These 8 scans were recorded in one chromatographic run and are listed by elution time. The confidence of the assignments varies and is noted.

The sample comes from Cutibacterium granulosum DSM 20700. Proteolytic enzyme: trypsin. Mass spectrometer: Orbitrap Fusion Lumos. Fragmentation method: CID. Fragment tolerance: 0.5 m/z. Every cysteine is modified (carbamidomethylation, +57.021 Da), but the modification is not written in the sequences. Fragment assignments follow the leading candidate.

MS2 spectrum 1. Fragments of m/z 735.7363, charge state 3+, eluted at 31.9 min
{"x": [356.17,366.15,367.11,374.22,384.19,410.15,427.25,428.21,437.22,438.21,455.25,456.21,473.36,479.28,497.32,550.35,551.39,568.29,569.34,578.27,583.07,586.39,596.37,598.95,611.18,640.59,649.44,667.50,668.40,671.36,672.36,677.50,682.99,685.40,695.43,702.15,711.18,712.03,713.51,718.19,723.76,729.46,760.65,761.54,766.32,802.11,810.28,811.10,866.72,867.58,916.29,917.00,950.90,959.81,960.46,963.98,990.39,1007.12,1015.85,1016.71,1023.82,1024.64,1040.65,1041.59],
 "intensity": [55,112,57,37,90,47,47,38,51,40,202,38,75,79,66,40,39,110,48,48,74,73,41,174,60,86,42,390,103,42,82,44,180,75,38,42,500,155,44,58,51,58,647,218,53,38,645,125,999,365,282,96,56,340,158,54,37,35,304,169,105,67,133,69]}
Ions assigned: y15(2+) = 866.72, y13(2+) = 760.65, y14(2+) = 810.28, y12(2+) = 711.18, y11(2+) = 667.50, y17(2+) = 959.81, b20(2+) = 1015.85, y16(2+) = 916.29, b6-18 = 455.25, y19(3+) = 682.99, y10(2+) = 598.95, y9 = 1040.65, b7-18 = 568.29, y19(2+) = 1023.82, b8 = 685.40, b6 = 473.36, b12(2+) = 583.07, b7 = 586.39, y9 isotope = 1041.59, b5-18 = 356.17, b7-18 isotope = 569.34, b14(2+) = 695.43, b6-18 isotope = 456.21, b5 = 374.22
Possible identities: {"ASGASVLVVSHRPQVLNQADR at M+1": "95%"}
Modifications: none
Molecular formula: C93H158N32O30
Share of listed intensity explained: 64%
Backbone bonds with an ion: 12 of 20
Neutral mass: 2204.187 Da (M+1 peak)

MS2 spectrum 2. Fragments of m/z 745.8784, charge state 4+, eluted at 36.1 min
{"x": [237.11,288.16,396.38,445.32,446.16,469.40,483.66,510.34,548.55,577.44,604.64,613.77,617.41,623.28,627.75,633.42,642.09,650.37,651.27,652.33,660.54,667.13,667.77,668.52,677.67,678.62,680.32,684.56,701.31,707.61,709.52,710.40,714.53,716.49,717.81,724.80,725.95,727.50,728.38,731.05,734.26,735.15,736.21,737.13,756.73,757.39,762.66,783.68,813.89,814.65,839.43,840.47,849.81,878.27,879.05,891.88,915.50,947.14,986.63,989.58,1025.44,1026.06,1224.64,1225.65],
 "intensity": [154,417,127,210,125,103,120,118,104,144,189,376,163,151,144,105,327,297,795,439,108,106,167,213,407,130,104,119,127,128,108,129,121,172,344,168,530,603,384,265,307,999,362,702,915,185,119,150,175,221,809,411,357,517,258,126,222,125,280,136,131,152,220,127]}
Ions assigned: b14(2+) = 735.15, y15(2+) = 756.73, b14-18(2+) = 725.95, y18(2+) = 878.27, y2 = 288.16, b13(2+) = 677.67, b11(2+) = 613.77, y17(2+) = 849.81, b12(2+) or b19(3+) = 642.09, y13(2+) or a6 = 650.37, y9 = 986.63, y12-18 = 1224.64, y8(2+) = 445.32, y16(2+) = 813.89, y5 = 617.41, b2 = 237.11, b15(2+) = 783.68
Possible identities: {"VHSEKPEGTFLGADPDGGKAPQGSTIDLR at M+1": "99%"}
Modifications: none
Molecular formula: C128H203N37O45
Share of listed intensity explained: 38%
Backbone bonds with an ion: 10 of 28
Protein match: Penicillin-binding protein (Transglycosylase/transpeptidase) (H641_04971, U1FBF6)
Neutral mass: 2979.484 Da (M+1 peak)

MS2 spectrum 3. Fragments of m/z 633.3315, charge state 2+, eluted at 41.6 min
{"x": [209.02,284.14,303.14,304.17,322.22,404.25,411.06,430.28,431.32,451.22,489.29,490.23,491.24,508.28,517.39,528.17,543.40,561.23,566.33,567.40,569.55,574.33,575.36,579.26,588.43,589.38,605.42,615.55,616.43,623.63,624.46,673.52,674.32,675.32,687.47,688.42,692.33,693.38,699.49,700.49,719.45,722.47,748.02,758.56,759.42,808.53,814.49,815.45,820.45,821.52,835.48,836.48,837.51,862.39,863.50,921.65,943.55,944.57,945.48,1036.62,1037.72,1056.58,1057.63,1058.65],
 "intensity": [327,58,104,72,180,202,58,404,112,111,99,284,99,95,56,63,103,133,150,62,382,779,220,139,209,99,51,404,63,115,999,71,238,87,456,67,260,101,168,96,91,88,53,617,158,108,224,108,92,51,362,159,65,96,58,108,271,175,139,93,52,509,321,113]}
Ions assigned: precursor-18(2+) = 624.46, y6 = 574.33, y8 = 758.56, y7 = 687.47, y11(2+) = 569.55, b5-18 = 490.23, b7 = 692.33, b7-18 = 674.32, y6 isotope = 575.36, y4 = 404.25, y8 isotope = 759.42, b6 = 579.26, b6-18 = 561.23, y9 = 921.65, y3 = 303.14, b7 isotope = 693.38, b9 = 862.39, b5 = 508.28, y10 = 1036.62, y7 isotope = 688.42, b9 isotope = 863.50, y5 = 517.39, y10 isotope = 1037.72
Possible identities: {"GATN[+0.9840]YAIGLTGAR": "98%"}
Modifications: deamidation on N4
Molecular formula: C54H88N16O19
Error: +5.7 ppm
Share of listed intensity explained: 48%
Backbone bonds with an ion: 9 of 12
Protein match: L-lactate dehydrogenase (ldh, U1FA75)
Neutral mass: 1264.648 Da

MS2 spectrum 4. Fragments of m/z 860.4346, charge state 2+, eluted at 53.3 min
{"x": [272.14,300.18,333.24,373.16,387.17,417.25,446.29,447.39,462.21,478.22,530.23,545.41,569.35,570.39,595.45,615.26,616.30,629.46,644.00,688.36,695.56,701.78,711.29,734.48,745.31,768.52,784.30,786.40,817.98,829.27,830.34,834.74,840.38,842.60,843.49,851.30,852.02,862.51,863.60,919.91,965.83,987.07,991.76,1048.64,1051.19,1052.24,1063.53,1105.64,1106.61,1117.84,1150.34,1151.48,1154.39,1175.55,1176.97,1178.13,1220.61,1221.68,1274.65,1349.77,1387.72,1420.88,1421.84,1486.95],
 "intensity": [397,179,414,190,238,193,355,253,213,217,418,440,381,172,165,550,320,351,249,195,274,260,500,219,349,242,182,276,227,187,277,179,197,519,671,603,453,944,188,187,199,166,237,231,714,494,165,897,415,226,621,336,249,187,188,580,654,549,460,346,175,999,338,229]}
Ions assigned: y14 = 1420.88, y8 = 862.51, y11 = 1105.64, y12 = 1220.61, precursor-18(2+) = 851.30, b5 = 615.26, y12 isotope = 1221.68, b7-18 = 711.29, b12 = 1274.65, y5 = 545.41, y11 isotope = 1106.61, y3 = 333.24, a2 = 272.14, y4 = 446.29, y13 = 1349.77, y14 isotope = 1421.84, y10 = 1048.64, b8-18 = 840.38, y8 isotope = 863.60, b11 = 1175.55, b2 = 300.18, b13 = 1387.72
Possible identities: {"WIAEN[+0.9840]GGEPGYVIVSK": "99%"}
Modifications: deamidation on N5
Molecular formula: C79H118N18O25
Error: +1.8 ppm
Share of listed intensity explained: 45%
Backbone bonds with an ion: 9 of 15
Protein match: Chaperonin GroEL (groEL, A0A9X5R4R2)
Neutral mass: 1718.855 Da

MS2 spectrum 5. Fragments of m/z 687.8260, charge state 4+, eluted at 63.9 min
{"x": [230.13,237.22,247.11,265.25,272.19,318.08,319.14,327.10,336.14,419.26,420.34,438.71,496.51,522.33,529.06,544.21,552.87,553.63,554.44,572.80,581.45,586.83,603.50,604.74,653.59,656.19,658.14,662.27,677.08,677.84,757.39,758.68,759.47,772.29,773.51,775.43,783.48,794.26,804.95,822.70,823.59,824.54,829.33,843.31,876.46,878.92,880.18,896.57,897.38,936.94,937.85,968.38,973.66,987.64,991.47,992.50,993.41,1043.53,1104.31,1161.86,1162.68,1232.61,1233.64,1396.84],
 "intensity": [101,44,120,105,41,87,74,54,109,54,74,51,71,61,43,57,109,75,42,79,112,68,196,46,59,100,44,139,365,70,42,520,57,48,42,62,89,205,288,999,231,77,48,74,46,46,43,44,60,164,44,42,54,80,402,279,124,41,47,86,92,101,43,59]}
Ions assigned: y14(2+) = 822.70, y12(2+) = 758.68, y8 or b10 = 991.47, y11(2+) = 677.08, y22(3+) = 804.95, y13(2+) = 794.26, y10(2+) = 603.50, b7 = 662.27, b2-18 = 247.11, b12(2+) = 581.45, b11(2+) = 552.87, b3 = 336.14, b2 = 265.25, b13 = 1232.61, b3-18 = 318.08, b8 = 775.43, y4-18 = 522.33, b9 = 876.46, b13 isotope = 1233.64, b8-18 = 757.39, y18(2+) = 1043.53
Possible identities: {"YTAPGGDLTDLGAYFVDADQHVEHR at M+1": "60%", "YTAPGGDLTDLGAYFVDADQ[+0.9840]HVEHR": "35%"}
Neutral mass: 2747.275 Da (M+1 peak)

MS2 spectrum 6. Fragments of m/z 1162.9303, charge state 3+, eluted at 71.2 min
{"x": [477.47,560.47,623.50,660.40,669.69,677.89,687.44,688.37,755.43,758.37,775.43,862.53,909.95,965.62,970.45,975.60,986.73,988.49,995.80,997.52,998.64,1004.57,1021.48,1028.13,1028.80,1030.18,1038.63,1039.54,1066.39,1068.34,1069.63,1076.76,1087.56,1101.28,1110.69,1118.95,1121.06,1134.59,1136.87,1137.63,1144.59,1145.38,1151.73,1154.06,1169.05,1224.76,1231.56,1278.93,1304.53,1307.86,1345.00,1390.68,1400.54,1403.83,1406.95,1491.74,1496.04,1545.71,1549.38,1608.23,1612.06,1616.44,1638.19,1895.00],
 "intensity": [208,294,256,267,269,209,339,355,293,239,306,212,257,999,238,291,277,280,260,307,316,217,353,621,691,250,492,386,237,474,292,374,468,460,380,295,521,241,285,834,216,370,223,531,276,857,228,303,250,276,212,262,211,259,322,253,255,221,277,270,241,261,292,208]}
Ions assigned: b24(2+) = 1224.76, y10 = 1137.63, y9 = 1038.63, y9 isotope = 1039.54, b11 = 1110.69, b20(2+) or y28(3+) = 1021.48, b10 = 997.52, b22(2+) = 1118.95, y18(2+) = 988.49, y12 = 1307.86
Possible identities: {"AGKPAQESDLIDVDALLAAYHGIVPNPENPDQK at M+1": "90%"}
Modifications: none
Molecular formula: C153H241N41O52
Share of listed intensity explained: 21%
Backbone bonds with an ion: 7 of 32
Protein match: Phosphoglucomutase (L860_03985, A0A9X5R1A4)
Neutral mass: 3485.769 Da (M+1 peak)

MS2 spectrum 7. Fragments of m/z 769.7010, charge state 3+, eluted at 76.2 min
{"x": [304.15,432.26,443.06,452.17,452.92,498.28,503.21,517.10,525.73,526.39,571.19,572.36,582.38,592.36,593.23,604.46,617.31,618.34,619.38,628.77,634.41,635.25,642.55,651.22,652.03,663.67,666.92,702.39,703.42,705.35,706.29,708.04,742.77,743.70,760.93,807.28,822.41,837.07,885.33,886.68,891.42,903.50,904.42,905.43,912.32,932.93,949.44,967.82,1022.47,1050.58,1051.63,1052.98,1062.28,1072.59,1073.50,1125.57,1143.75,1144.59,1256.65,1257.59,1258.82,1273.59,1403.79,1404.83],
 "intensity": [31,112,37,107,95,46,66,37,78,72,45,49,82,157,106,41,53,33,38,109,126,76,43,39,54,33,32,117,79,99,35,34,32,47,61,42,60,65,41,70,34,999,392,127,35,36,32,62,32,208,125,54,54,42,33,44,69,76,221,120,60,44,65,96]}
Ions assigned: y8 = 903.50, y8 isotope = 904.42, b12 = 1256.65, y9 = 1050.58, y5 = 592.36, b6 = 634.41, y9 isotope = 1051.63, b12 isotope = 1257.59, b13(2+) = 702.39, y4 or b4 = 432.26, b12(2+) = 628.77, y8(2+) = 452.17, y6 = 705.35, y10(2+) = 582.38, b5 = 503.21, b13 = 1403.79, y15(2+) = 837.07, b8 = 822.41, b6-17 = 617.31, b11(2+) = 572.36, b11-18 = 1125.57, b10 = 1072.59, y6 isotope = 706.29, b9-18 = 891.42, b10 isotope = 1073.50, y2 = 304.15
Possible identities: {"VNFAAMGMSYALFPTLCAGER at M+1": "99%"}
Modifications: only the fixed ones
Molecular formula: C102H156N26O29S3
Share of listed intensity explained: 63%
Backbone bonds with an ion: 10 of 20
Protein match: Glycosyltransferase family 1 protein (L860_04240, A0A9X5LUZ8)
Neutral mass: 2306.081 Da (M+1 peak)

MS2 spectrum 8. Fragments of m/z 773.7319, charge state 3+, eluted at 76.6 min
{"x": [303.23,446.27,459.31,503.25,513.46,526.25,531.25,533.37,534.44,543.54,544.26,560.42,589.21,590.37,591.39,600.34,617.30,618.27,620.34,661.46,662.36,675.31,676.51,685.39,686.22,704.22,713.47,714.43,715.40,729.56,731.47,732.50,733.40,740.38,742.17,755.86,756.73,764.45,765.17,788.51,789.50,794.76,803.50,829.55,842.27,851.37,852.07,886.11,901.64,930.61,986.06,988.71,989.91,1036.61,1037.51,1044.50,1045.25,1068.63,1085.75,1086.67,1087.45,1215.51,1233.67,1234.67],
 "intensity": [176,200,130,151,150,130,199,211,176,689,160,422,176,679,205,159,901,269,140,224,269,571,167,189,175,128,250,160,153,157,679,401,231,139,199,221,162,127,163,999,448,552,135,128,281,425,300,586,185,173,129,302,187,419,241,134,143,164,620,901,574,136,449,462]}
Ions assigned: y8 = 788.51, b20(2+) or b9 = 1086.67, y11(2+) = 543.54, b6 = 731.47, y11 = 1085.75, y7 = 675.31, y15(2+) = 794.76, b10 = 1233.67, y8 isotope = 789.50, y16(2+) = 851.37, y6 = 560.42, b6 isotope = 732.50, y10 = 988.71, b6-18 = 713.47, y9 = 901.64, y3 = 303.23, b16(2+) = 930.61, b9-18 = 1068.63, y19(2+) = 1044.50, y5 = 459.31
Possible identities: {"VMTWVNPEEFPSLIDTVGGVK at M+1": "95%"}
Modifications: none
Molecular formula: C106H164N24O32S
Share of listed intensity explained: 45%
Backbone bonds with an ion: 11 of 20
Protein match: Uncharacterized protein (L860_00320, A0A9X5LVJ8)
Neutral mass: 2318.174 Da (M+1 peak)